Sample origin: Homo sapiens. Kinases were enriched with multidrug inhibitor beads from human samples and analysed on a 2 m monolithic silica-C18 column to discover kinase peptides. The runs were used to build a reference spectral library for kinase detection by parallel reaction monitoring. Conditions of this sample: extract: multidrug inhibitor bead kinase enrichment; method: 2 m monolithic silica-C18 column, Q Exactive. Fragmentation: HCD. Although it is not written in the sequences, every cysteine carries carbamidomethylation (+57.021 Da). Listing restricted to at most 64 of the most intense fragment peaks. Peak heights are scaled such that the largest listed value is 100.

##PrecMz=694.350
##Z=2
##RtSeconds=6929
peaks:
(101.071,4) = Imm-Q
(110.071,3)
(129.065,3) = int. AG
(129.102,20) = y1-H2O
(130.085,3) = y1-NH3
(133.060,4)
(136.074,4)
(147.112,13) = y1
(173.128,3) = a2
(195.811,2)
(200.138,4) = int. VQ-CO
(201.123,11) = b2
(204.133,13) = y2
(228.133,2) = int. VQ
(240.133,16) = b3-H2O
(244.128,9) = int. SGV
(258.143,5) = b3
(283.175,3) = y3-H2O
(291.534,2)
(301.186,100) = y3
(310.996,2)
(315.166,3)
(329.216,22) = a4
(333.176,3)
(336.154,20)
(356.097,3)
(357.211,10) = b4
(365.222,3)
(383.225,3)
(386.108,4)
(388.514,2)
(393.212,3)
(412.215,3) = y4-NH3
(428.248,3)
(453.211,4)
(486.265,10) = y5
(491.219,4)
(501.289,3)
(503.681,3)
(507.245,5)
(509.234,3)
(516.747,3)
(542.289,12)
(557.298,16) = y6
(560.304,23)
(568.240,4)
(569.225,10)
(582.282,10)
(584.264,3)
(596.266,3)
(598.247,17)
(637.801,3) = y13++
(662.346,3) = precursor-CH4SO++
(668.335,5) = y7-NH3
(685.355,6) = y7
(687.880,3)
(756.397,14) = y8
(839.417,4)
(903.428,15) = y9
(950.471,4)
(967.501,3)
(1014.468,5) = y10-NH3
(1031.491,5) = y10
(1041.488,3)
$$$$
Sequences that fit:
1. LSGVQM(ox)AQAGQPGK - 0.99
Elemental formula: C57H98N18O20S
Calculated mass: 1386.6925 Da
Neutral mass: 1386.685 Da
Order not shown by the fragments: G10-Q11